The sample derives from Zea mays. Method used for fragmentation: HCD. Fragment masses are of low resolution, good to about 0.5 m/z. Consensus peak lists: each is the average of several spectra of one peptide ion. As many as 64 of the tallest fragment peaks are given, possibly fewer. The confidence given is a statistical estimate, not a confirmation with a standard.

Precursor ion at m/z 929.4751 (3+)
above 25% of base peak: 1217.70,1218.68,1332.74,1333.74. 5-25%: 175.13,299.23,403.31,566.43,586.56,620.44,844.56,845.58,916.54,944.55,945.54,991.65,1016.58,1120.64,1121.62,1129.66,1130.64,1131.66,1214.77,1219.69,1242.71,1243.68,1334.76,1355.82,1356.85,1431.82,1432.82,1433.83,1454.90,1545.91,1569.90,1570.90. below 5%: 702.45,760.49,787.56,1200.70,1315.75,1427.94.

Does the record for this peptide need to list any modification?
No, there is none to report.

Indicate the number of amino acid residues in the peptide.
24 residues.

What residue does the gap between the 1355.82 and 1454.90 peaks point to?
Observed difference: 99.08. Matching residue: valine (V). Residue mass: 99.07.

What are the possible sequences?
#1 AYDRNPNLANLLVDPEFAQEIIDR (firm, 99%)

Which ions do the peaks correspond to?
{"175.13": "y1", "403.31": "y3", "620.44": "b5", "844.56": "y7", "845.58": "y7 iso1", "916.54": "a8", "944.55": "b8", "945.54": "b8 iso1", "991.65": "y8", "1120.64": "y9", "1121.62": "y9 iso1", "1129.66": "b10", "1130.64": "b10 iso1", "1200.70": "y10-NH3", "1214.77": "a11", "1217.70": "y10", "1218.68": "y10 iso1", "1242.71": "b11", "1243.68": "b11 iso1", "1315.75": "y11-NH3", "1332.74": "y11", "1333.74": "y11 iso1", "1355.82": "b12", "1356.85": "b12 iso1", "1431.82": "y12", "1432.82": "y12 iso1", "1454.90": "b13", "1569.90": "b14", "1570.90": "b14 iso1"}